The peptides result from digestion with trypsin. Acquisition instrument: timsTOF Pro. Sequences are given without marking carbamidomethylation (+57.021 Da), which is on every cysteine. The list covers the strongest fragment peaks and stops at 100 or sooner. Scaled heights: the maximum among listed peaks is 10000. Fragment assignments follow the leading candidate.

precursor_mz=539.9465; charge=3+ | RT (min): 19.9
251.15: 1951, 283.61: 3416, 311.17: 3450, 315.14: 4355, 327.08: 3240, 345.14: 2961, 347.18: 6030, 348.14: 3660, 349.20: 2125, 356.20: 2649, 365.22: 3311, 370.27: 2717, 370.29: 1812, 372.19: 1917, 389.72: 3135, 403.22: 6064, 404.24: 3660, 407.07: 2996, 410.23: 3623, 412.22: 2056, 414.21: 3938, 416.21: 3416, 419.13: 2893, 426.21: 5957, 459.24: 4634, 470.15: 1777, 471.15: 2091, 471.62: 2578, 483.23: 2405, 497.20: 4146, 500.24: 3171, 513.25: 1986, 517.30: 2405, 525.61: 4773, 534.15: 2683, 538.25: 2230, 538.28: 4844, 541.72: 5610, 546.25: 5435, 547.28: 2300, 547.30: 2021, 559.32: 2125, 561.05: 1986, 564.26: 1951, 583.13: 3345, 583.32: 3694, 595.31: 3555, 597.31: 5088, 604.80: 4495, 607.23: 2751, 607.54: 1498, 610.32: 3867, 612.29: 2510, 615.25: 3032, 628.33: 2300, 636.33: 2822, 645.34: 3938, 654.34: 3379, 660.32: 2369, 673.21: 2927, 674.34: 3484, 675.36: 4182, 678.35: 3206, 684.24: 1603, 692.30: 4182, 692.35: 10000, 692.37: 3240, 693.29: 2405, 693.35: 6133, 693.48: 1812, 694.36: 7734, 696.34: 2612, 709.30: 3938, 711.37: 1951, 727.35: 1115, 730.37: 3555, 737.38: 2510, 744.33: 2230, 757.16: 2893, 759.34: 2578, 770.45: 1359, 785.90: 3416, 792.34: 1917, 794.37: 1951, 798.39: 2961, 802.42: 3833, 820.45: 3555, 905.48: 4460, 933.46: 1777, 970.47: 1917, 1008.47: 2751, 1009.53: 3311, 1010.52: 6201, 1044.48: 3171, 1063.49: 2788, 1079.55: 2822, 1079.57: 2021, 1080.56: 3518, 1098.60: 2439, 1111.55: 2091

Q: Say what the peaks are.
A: 538.28 y4; 595.31 y5 +G; 692.35 y6 +P; 820.45 y7 +K; 1079.57 y10 +ATS; 604.80 y11 2+ +E; 654.34 y12 2+ +V; 311.17 b3 +PNV; 410.23 b4 +V; 610.32 b6 +EA; 711.37 b7 +T; 798.39 b8 +S; 1080.56 b11 +KPG; 674.34 y6-H2O; 645.34 y12-H2O 2+; 693.35 b7-H2O; 727.35 b14-H2O 2+

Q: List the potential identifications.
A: PNVVEATSKPGLYDK (almost certain)

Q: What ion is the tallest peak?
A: The annotation at m/z 692.35 is y6, which stands for the last 6 residues (PGLYDK), charge 1+.

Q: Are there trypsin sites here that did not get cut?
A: None present.

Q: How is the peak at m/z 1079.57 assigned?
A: m/z 1079.57 corresponds to y10, i.e. the last 10 residues (ATSKPGLYDK), charge 1+.

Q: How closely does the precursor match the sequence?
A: The computed m/z is 539.9543; the error is therefore -14.4 ppm.